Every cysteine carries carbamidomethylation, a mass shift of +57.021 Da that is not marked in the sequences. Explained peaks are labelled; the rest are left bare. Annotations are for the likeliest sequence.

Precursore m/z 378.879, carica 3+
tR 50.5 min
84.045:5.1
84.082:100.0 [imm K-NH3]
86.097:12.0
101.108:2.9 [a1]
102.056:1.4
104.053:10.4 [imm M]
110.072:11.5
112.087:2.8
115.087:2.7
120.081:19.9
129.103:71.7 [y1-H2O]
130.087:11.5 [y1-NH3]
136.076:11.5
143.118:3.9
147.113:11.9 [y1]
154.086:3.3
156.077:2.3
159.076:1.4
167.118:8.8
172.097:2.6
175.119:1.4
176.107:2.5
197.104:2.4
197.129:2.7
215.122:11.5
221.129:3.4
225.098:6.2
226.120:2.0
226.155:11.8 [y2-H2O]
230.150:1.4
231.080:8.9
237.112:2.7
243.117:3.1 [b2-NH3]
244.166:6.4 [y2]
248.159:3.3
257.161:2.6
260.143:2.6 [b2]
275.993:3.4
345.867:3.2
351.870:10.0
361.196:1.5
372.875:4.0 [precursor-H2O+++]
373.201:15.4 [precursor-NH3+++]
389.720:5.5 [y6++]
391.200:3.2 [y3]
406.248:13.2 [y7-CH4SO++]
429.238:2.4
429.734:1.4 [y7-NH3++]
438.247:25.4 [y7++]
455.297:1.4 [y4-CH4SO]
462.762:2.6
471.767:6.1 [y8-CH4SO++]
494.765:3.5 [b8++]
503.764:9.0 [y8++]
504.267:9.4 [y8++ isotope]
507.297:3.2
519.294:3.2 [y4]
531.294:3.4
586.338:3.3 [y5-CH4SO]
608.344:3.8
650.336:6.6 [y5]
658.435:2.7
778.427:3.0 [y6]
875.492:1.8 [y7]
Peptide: KMPKMKM[Oxidation]PK
P(correct): 99%
Modifications: oxidation on M7 | Formula: C49H91N13O11S3 | Explained intensity: 66% | Bond coverage: 8 of 8 | Species: Homo sapiens

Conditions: Taxon: Homo sapiens. Fragmented by HCD.